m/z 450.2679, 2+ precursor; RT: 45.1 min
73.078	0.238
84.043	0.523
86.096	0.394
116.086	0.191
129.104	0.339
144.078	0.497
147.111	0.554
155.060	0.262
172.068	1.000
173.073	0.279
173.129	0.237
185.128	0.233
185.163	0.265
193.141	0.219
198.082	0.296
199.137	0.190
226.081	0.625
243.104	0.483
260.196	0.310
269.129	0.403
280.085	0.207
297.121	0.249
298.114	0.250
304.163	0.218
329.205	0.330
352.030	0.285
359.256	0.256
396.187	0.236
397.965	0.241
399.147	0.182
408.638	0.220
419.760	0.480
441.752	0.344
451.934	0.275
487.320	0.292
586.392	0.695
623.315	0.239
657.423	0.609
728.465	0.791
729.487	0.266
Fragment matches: 84.043 (imm Q-17) | 86.096 (imm L/I) | 144.078 (a(1)) | 147.111 (y(1)) | 172.068 (b(1)) | 173.073 (b(1)+i) | 226.081 (b(2)-17) | 243.104 (b(2)) | 260.196 (y(2)) | 297.121 (b(3)-17) | 359.256 (y(3)) | 396.187 (b(4)-17) | 441.752 (parent-17^2) | 487.320 (y(4)) | 586.392 (y(5)) | 623.315 (b(6)-17) | 657.423 (y(6)) | 728.465 (y(7))
Proposed peptide: (carb)-QAAVQVLK
Reliability: 0.70
Measured neutral mass: 898.521 Da

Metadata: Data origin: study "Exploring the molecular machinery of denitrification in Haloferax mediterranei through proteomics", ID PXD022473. Sample source (organism): Haloferax mediterranei ATCC 33500. Recorded for this sample: strain: R-4 (ATCC 33500); material: membrane fraction (detergent micelles); genotype: wild type; treatment: anaerobic with 50 mM nitrate (denitrifying); time: 6 days anaerobic incubation; medium: 20% salt water with 0.5% yeast extract; extract: Triton X-100 solubilised membrane proteins; method: reversed-phase peptide LC, positive ESI QTOF, Auto MS/MS. The enzyme used for digestion was trypsin. Fragmentation used: CID.